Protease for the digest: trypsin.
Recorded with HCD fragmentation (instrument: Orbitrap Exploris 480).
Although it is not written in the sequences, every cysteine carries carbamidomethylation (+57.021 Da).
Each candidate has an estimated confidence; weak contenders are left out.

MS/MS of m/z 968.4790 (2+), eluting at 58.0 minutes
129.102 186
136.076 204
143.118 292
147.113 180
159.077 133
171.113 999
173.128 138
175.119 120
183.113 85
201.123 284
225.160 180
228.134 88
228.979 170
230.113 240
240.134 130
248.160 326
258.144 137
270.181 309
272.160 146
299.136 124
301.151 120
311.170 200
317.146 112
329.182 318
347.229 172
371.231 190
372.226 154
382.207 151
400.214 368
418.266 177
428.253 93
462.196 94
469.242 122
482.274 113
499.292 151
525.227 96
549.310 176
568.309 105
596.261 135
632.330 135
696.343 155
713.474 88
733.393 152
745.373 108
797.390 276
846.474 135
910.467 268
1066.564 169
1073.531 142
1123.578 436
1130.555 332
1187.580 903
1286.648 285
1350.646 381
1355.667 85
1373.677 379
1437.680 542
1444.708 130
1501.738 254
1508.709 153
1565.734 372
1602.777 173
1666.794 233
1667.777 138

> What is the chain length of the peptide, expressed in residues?
It contains 19 residues.

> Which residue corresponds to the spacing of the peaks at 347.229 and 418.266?
The peaks are 71.037 apart, matching alanine (A) with residue mass 71.037.

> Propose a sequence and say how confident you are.
* VAVTGASYGGYLTM(ox)MAVTK (fairly confident, 95%)
* VAVTGASYGGYLTMM(ox)AVTK (doubtful, 5%)
These differ only in where the modification sits.

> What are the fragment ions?
y1-H2O+: 129.102
Y immonium: 136.076
a2+: 143.118
y1+: 147.113
internal-TG: 159.077
b2+: 171.113
internal-VT-CO: 173.128
internal-VT-H2O: 183.113
internal-VT: 201.123
internal-TGA: 230.113
internal-VTG-H2O: 240.134
y2+: 248.160
internal-VTG: 258.144
b3+: 270.181
internal-AVT: 272.160
internal-TGAS: 317.146
internal-AVTG: 329.182
y3+: 347.229
b4+: 371.231
y4+: 418.266
b5+: 428.253
b6+: 499.292
y5+: 549.310
b7-H2O+: 568.309
y6+: 696.343
y7-CH4SO+: 733.393
y7+: 797.390
y8-CH4SO+: 846.474
y8+: 910.467
y10-CH4SO+: 1066.564
y9+: 1073.531
y11-CH4SO+: 1123.578
y10+: 1130.555
y11+: 1187.580
y12-CH4SO+: 1286.648
y12+: 1350.646
y13-CH4SO+: 1373.677
y13+: 1437.680
y14-CH4SO+: 1444.708
y15-CH4SO+: 1501.738
y14+: 1508.709
y15+: 1565.734
y16-CH4SO+: 1602.777
y16+: 1666.794

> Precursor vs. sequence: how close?
The error is -2.4 ppm, given a calculated m/z of 968.4814.